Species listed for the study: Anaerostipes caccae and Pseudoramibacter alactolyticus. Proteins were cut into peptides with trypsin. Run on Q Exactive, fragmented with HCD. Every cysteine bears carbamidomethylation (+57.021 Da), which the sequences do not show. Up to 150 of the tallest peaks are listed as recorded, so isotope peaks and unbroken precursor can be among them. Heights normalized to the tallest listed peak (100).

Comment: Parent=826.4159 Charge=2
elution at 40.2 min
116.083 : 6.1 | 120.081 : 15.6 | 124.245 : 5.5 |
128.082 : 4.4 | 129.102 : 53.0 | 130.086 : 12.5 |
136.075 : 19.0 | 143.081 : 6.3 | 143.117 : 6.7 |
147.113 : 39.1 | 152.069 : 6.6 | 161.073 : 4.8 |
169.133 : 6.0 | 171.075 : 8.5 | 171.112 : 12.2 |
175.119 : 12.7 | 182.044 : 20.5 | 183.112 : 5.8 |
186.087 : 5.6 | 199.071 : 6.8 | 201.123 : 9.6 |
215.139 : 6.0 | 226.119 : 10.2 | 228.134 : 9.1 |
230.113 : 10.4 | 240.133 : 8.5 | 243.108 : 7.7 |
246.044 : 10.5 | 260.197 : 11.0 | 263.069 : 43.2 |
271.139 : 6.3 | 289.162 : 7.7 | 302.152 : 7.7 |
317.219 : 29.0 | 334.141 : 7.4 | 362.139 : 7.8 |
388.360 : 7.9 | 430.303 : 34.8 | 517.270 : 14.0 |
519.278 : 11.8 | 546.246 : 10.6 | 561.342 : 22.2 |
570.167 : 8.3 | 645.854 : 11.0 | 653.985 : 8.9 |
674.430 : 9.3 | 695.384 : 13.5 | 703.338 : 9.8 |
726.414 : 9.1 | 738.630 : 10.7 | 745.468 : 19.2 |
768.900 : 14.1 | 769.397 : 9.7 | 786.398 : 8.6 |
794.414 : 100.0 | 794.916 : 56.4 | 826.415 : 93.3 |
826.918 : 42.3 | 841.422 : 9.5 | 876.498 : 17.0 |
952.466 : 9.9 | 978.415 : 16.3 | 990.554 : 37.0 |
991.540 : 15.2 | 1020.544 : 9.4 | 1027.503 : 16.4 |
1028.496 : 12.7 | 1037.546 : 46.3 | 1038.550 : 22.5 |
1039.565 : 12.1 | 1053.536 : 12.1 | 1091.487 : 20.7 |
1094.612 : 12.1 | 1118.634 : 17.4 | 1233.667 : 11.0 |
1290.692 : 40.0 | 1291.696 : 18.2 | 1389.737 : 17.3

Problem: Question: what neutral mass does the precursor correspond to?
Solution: 1650.817 Da [(m/z − 1.00728) × 2].

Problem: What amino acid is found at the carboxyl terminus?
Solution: K (lysine).

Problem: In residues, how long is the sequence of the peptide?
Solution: It contains 15 residues.

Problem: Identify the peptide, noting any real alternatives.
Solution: DM(ox)VGDKNMALMLGIK
Reliability: 99%

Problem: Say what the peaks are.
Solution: 147.113 y1, 260.197 y2, 317.219 y3, 430.303 y4, 561.342 y5, 674.430 y6, 745.468 y7, 876.498 y8, 990.554 y9, 1118.634 y10, 1233.667 y11, 1290.692 y12, 645.854 y12++, 695.384 y13++, 768.900 y14++, 263.069 b2, 362.139 b3, 978.415 b9, 1091.487 b10, 546.246 b10++, 129.102 y1-H2O, 130.086 y1-NH3, 199.071 b2-CH4SO, 334.141 a3, 794.414 p-CH4SO++, 826.415 p++, 143.117 internal LG-CO, 171.112 internal LG, 302.152 internal MLG, 769.397 y14++ iso1, 794.916 p-CH4SO++ iso1, 826.918 p++ iso1, 1291.696 y12 iso1

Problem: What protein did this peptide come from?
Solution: Putative glycolate oxidase, subunit GlcD (HMP0721_1530, E6MHP5, Pseudoramibacter alactolyticus), residues 443 to 457.